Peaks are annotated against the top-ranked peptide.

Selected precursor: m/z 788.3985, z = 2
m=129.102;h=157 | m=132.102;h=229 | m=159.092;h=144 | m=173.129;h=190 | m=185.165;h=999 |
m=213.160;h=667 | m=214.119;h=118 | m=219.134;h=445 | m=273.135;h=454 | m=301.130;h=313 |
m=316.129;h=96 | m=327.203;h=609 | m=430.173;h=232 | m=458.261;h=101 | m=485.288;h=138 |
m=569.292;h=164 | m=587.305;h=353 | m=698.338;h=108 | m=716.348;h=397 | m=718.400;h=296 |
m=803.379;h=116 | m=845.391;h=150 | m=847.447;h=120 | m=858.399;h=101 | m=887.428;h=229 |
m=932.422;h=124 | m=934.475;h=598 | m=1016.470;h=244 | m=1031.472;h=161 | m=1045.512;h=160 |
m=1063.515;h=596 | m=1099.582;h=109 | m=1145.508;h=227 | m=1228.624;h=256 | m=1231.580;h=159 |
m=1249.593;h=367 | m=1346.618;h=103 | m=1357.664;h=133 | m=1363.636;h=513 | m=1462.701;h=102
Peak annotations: 185.17 is a2 | 213.16 is b2 | 327.20 is b3 | 934.48 is y8 | 1063.52 is y9 | 1363.64 is y11 | 273.14 is internal NW-CO | 219.13 is y2 | 1249.59 is y10 | 301.13 is internal NW | 718.40 is y6 | 1228.62 is b10 | 430.17 is internal NWE | 132.10 is y1 | 1045.51 is y9-H2O | 1231.58 is y10-H2O | 159.09 is immonium W | 1357.66 is b11 | 847.45 is y7 | 214.12 is internal VN | 1099.58 is b9 | 1346.62 is y11-NH3 | 1462.70 is y12 | 458.26 is internal SEKL | 858.40 is b7 | 316.13 is internal WE
Match: IVNWESEKLEESI
Confidence: 0.99
Alternatives: none
Modifications: none
Formula: C70H110N16O25
Error: -0.2 ppm
Matched intensity: 74%
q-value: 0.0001
Protein: carbonyl reductase (NADPH) (LOC113497934, A0A7E5VZ36)
Residues: 265-277
Residues the ladder does not order: K8-L9

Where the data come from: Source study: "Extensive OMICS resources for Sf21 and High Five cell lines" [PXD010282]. Species listed for the study: Spodoptera frugiperda and Trichoplusia ni. Experimental condition: strain: High Five; material: cells; extract: tryptic peptides, high pH reversed-phase prefractionated; method: MaxQuant Andromeda peak list, HCD FTMS. Proteins were digested with trypsin. Multiply charged fragments may be listed at their singly charged m/z, since the data were charge-deconvoluted.